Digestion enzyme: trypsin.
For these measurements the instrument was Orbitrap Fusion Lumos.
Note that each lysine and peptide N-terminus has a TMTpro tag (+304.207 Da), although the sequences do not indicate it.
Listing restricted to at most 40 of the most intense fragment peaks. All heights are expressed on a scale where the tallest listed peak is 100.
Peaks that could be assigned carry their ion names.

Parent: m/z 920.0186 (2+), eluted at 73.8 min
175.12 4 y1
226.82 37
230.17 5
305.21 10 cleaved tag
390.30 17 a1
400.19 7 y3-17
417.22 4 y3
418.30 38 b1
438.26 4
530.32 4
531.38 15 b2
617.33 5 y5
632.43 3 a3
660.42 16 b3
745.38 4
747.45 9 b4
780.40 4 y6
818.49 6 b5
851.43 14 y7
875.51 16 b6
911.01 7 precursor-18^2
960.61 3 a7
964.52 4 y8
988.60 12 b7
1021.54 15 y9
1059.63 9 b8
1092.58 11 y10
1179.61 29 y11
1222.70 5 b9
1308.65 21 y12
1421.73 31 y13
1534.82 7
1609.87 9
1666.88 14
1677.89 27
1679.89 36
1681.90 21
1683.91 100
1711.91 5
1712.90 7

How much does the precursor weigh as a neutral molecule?
Multiplying (m/z − 1.00728) by 2 gives a neutral mass of 1838.023 Da.

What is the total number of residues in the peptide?
Its length is 14 residues.

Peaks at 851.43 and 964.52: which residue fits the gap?
Observed difference: 113.09. Matching residue: leucine or isoleucine (L/I). Residue mass: 113.08.

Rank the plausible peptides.
1) LLESAGIAYTVNQR (0.99)

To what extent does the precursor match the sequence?
Theory gives m/z 920.0184; the error is then +0.2 ppm.

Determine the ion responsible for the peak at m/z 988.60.
m/z 988.60 is identified as b7, representing the first 7 residues (LLESAGI), charge 1+.